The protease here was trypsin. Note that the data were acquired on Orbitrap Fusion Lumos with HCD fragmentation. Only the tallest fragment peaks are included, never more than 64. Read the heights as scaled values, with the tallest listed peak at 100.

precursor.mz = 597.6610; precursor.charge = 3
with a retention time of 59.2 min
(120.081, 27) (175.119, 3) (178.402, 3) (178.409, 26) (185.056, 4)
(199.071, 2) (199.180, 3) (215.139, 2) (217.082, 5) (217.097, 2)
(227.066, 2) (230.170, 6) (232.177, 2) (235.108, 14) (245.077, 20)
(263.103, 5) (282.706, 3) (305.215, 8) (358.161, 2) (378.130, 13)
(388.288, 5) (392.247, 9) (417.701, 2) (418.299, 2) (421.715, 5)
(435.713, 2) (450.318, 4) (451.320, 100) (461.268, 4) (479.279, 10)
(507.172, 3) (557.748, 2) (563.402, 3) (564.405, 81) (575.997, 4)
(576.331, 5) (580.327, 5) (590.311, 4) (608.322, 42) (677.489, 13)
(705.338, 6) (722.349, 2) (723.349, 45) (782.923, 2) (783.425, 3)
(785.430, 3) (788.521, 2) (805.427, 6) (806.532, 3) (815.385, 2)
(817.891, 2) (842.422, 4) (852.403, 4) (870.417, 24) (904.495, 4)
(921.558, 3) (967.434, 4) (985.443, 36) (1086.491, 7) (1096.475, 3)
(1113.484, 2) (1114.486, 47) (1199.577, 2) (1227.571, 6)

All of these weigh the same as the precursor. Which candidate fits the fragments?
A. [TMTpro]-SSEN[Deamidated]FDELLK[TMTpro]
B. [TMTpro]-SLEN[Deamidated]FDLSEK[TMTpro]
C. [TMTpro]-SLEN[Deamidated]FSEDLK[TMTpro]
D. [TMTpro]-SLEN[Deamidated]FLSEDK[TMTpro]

Choice A, [TMTpro]-SSEN[Deamidated]FDELLK[TMTpro].

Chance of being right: 0.99
Assigned peaks: 120.081 is imm F, 199.071 is internal SE-18, 217.082 is internal SE, 227.066 is internal EN[Deamidated]-18, 235.108 is internal N[Deamidated]F-28, 245.077 is internal EN[Deamidated], 263.103 is internal N[Deamidated]F, 282.706 is y2^2+, 305.215 is tag ion, 358.161 is internal DEL, 378.130 is internal N[Deamidated]FD, 392.247 is b1, 451.320 is y1, 461.268 is b2-18, 479.279 is b2, 507.172 is internal EN[Deamidated]FD, 564.405 is y2, 580.327 is a3, 590.311 is b3-18, 608.322 is b3, 677.489 is y3, 705.338 is b4-18, 723.349 is b4, 788.521 is y4-18, 806.532 is y4, 842.422 is a5, 852.403 is b5-18, 870.417 is b5, 921.558 is y5, 967.434 is b6-18, 985.443 is b6, 1086.491 is a7, 1096.475 is b7-18, 1114.486 is b7, 1199.577 is a8, 1227.571 is b8